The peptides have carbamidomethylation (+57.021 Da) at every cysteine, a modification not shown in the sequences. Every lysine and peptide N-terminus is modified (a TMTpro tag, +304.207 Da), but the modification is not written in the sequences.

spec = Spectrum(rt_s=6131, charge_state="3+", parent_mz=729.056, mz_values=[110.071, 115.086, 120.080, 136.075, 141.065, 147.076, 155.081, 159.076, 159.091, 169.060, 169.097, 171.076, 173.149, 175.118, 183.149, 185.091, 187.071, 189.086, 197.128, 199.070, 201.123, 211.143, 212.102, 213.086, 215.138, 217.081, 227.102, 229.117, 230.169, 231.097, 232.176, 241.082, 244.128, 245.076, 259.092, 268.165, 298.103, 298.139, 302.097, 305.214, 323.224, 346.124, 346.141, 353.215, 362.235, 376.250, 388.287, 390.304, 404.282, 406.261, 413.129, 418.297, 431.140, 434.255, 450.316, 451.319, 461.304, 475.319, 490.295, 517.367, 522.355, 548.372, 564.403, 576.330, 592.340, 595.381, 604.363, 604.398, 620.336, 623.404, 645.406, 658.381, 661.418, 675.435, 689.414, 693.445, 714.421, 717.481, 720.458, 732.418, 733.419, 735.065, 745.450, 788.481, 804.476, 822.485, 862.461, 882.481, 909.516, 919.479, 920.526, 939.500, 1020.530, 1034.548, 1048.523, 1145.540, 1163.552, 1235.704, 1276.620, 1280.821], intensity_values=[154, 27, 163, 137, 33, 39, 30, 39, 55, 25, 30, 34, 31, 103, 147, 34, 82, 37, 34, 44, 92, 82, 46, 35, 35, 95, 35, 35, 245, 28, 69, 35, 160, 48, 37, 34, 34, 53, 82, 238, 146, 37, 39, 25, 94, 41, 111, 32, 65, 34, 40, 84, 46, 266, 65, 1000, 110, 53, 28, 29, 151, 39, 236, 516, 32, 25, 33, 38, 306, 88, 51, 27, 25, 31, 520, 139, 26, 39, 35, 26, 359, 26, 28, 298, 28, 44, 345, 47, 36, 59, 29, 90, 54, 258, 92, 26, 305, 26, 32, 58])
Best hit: EWLEGEDLSEELK
Conf.: 99%
PTMs: only the fixed ones; Calculated mass: 2184.1447 Da; Cleavages seen: 12 of 12; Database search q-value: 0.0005; Protein match: Cytoskeleton-associated protein 5 (Ckap5, A2AGT5); Residues: 976-988; Taxon: Mus musculus
Assignments:
451.319 y1
564.403 y2
693.445 y3
822.485 y4
909.516 y5
434.255 b1
620.336 b2
733.419 b3
862.461 b4
919.479 b5
1048.523 b6
1163.552 b7
675.435 y3-H2O
804.476 y4-H2O
1145.540 b7-H2O
406.261 a1
592.340 a2
1020.530 a6
302.097 int(GED)
346.124 int(SEE)
431.140 int(EGED)
159.091 immonium W
305.214 whole tag
Probable second peptide in the scan: GVDIVMDPLGGSDTAK (3+, m/z 728.40): b2 461.304, y2 522.355, b3 576.330, y3 623.404, b4 689.414, b5 788.481, y6 882.481, y7 939.500, b7 1034.548

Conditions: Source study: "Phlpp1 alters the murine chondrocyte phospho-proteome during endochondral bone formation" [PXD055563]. Organism(s): Mus musculus. Experimental condition: material: chondrocytes; extract: total protein (unenriched); fraction: 02. Digestion protease: trypsin. Acquisition was done on Orbitrap Fusion Lumos.